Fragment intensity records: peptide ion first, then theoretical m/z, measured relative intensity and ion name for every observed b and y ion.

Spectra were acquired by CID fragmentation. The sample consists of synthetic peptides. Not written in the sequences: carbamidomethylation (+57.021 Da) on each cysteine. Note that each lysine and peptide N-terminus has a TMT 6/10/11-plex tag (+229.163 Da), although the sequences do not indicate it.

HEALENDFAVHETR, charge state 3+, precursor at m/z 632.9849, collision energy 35
248.639; 0.050 (b(2)²⁺)
271.638; 0.130 (y(4)²⁺)
276.167; 0.210 (y(2))
284.158; 0.050 (b(3)²⁺)
321.172; 0.080 (y(5)²⁺)
340.700; 0.080 (b(4)²⁺)
356.690; 0.040 (y(6)²⁺)
367.229; 0.050 (b(1))
405.209; 0.260 (y(3))
430.225; 0.270 (y(7)²⁺)
462.243; 0.100 (b(6)²⁺)
487.738; 0.040 (y(8)²⁺)
496.272; 0.070 (b(2))
519.756; 1.000 (b(7)²⁺)
542.268; 0.440 (y(4))
544.760; 0.110 (y(9)²⁺)
567.309; 0.180 (b(3))
593.291; 0.380 (b(8)²⁺)
609.281; 0.060 (y(10)²⁺)
641.337; 0.210 (y(5))
665.823; 0.020 (y(11)²⁺)
678.343; 0.070 (b(10)²⁺)
680.393; 0.140 (b(4))
712.374; 0.290 (y(6))
746.873; 0.120 (b(11)²⁺)
765.863; 0.010 (y(13)²⁺)
809.435; 0.110 (b(5))
811.394; 0.440 (b(12)²⁺)
859.442; 0.120 (y(7))
861.918; 0.050 (b(13)²⁺)
923.478; 0.030 (b(6))
974.469; 0.050 (y(8))
1038.505; 0.120 (b(7))
1088.512; 0.040 (y(9))
1185.574; 0.010 (b(8))
1217.555; 0.010 (y(10))
1256.611; 0.020 (b(9))
1355.679; 0.030 (b(10))

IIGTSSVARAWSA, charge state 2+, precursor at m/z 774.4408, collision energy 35
343.254; 0.520 (b(1))
363.166; 0.010 (y(3))
456.338; 0.290 (b(2))
513.360; 0.130 (b(3))
518.265; 0.010 (y(10)²⁺)
557.843; 0.320 (b(9)²⁺)
590.305; 0.100 (y(5))
593.361; 0.160 (b(10)²⁺)
614.407; 0.140 (b(4))
661.342; 0.190 (y(6))
686.401; 0.480 (b(11)²⁺)
701.440; 0.110 (b(5))
729.917; 0.480 (b(12)²⁺)
760.410; 0.080 (y(7))
788.472; 0.130 (b(6))
847.442; 0.130 (y(8))
887.540; 0.130 (b(7))
934.474; 0.210 (y(9))
958.577; 0.140 (b(8))
1035.522; 0.180 (y(10))
1092.543; 0.800 (y(11))
1114.678; 0.020 (b(9))
1185.715; 0.020 (b(10))
1205.627; 1.000 (y(12))
1371.795; 0.020 (b(11))

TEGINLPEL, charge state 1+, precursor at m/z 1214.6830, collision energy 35
460.260; 0.050 (b(2))
517.282; 0.060 (b(3))
630.366; 0.130 (b(4))
744.409; 0.540 (b(5))
857.493; 1.000 (b(6))
954.546; 0.030 (b(7))
1083.588; 0.190 (b(8))